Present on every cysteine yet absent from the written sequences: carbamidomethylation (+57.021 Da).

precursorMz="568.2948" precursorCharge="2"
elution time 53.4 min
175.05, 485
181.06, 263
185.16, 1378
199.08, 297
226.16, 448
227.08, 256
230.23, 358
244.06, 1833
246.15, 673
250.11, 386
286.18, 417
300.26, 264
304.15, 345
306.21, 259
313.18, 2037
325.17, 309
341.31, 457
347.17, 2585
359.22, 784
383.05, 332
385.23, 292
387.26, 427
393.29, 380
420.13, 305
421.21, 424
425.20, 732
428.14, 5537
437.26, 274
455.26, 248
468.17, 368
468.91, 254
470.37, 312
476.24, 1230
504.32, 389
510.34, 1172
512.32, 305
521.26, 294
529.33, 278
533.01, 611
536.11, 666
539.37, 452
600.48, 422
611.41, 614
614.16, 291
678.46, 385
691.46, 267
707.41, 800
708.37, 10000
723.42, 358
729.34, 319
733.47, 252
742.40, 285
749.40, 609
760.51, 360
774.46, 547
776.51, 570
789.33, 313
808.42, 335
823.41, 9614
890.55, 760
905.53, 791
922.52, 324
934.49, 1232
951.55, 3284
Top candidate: ALQDPTYTAR (confidence 0.99)
PTMs: none
Theoretical neutral mass: 1134.5669 Da
Mass error: +7.1 ppm
Share of listed intensity explained: 66%
Bond coverage: 8 of 9
Order taken from the database: A1-L2
Marked peaks: 175.05 (y1); 185.16 (b2); 246.15 (y2); 313.18 (b3); 347.17 (y3); 428.14 (b4); 476.24 (y8++); 510.34 (y4); 611.41 (y5); 708.37 (y6); 789.33 (b7); 823.41 (y7); 890.55 (b8); 934.49 (y8-NH3); 951.55 (y8)

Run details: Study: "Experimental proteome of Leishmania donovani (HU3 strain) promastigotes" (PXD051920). The sample material stems from Leishmania donovani. Sample conditions: strain: HU3; material: promastigote cells; time: mid-logarithmic growth phase; medium: RPMI with 10% fetal bovine serum and hemin. Cleaved with trypsin. These spectra were measured on LTQ Orbitrap Velos. MS2 resolution: low (0.5 m/z tolerance).